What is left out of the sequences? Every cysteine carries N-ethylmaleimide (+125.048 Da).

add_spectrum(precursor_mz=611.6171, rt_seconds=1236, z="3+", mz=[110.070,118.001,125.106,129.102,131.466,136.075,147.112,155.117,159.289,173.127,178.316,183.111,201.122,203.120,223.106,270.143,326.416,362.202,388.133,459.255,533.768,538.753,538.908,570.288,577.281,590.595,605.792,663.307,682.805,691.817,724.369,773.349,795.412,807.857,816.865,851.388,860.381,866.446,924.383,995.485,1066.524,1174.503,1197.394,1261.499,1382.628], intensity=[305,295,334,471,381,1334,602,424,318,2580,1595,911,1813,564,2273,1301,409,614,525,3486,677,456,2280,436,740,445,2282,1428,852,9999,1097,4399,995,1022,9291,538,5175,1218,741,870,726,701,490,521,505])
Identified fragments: imm H at 110.070, y1-18 at 129.102, imm Y at 136.075, y1 at 147.112, a2 at 173.127, b2-18 at 183.111, b2 at 201.122, b3-18 at 270.143, y3 at 362.202, y4 at 459.255, y10^2 at 533.768, y5-17 at 570.288, y11^2 at 577.281, y12^2 at 605.792, y13^2 at 663.307, y14-18^2 at 682.805, y14^2 at 691.817, y6 at 724.369, y15^2 at 773.349, y7 at 795.412, y16-18^2 at 807.857, y16^2 at 816.865, y17^2 at 860.381, y8 at 866.446, y9 at 995.485, y10 at 1066.524, y14 at 1382.628
Peptide: LSSYGN(+0.98)GSAEAAHQPSQK, 0.99
Molecular formula: C76H117N23O30
Calculated mass: 1831.8337 Da
Mass error: -2.3 ppm
Bonds covered: 15 of 17
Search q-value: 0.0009
Protein match: dual-specificity kinase (FGENESH: predicted gene_1.651, A0A0K3C8J3)
Position in protein: 1467-1484
Neutral mass: 1831.829 Da
Stretches of unproven order: H13-Q14, S16-Q17

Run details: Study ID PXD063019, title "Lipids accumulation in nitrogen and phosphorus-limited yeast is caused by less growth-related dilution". Species listed for the study: Yarrowia lipolytica and Rhodotorula toruloides. Sample details: strain: IFO0880; material: cells; method: label-free data-dependent acquisition, Orbitrap Fusion Lumos. Proteins were digested with trypsin. Ions fragmented via HCD.